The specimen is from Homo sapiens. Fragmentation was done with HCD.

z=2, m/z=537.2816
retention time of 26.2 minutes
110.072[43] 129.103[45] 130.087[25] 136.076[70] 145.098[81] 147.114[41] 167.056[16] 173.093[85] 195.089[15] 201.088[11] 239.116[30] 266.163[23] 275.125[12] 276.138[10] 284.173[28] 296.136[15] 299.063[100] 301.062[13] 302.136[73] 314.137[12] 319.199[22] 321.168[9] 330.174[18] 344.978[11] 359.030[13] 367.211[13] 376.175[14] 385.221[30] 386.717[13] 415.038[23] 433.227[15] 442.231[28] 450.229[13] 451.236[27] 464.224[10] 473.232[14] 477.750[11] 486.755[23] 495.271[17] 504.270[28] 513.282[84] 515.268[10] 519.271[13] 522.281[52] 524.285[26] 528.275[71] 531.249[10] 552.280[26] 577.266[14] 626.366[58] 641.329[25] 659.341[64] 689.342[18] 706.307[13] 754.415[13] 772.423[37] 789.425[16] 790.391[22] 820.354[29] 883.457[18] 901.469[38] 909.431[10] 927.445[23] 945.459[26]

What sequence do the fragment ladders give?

For the precursor at m/z 537.2816 in charge state 2+, the neutral mass is 1072.549 Da.

Series: y; read from: C-terminus; start: water plus a proton (19.018):
y1 147.114: +128.096 = K
y2 284.173: +137.059 = H
y3 385.221: +101.048 = T
y4 522.281: +137.060 = H
y5 659.341: +137.060 = H
y6 772.423: +113.082 = L/I
y7 901.469: +129.046 = E
Whole peptide (MH+) minus the last y ion: 172.09 = a gap, perhaps A + T

b ladder as read from the N-terminus, with a proton (1.007) as the base:
b2 173.093: +172.086 = a gap, perhaps A + T
b3 302.136: +129.043 = E
b5 552.280: +250.144 = a gap, perhaps H + L/I
b6 689.342: +137.062 = H
b7 790.391: +101.049 = T
b8 927.445: +137.054 = H
Step from the final b ion to the whole peptide (MH+ - H2O): 128.10 = K

Sequence with mass gaps: [172.086 Da]ELHHTHK. L stands for leucine or isoleucine, which have the same mass.

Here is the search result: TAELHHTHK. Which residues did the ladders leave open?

172.086 = TA (calculated 172.085)
Whole peptide: calculated 1072.541 Da, measured 1072.549.

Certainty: 0.99
Marked peaks:
mz,ion
110.07,H immonium
129.10,y(1)-18
130.09,y(1)-17
145.10,a(2)
147.11,y(1)
173.09,b(2)
201.09,int(AE)
239.12,int(HT)
266.16,y(2)-18
275.13,int(HH)
284.17,y(2)
302.14,b(3)
321.17,y(5)-18^2+
330.17,y(5)^2+
367.21,y(3)-18
376.18,int(HHT)
385.22,y(3)
386.72,y(6)^2+
442.23,y(7)-18^2+
451.24,y(7)^2+
464.22,b(8)^2+
477.75,y(8)-18^2+
486.76,y(8)^2+
504.27,y(4)-18
522.28,y(4)
524.29,a(5)
528.28,precursor-18^2+
552.28,b(5)
641.33,y(5)-18
659.34,y(5)
689.34,b(6)
754.42,y(6)-18
772.42,y(6)
790.39,b(7)
883.46,y(7)-18
901.47,y(7)
909.43,b(8)-18
927.45,b(8)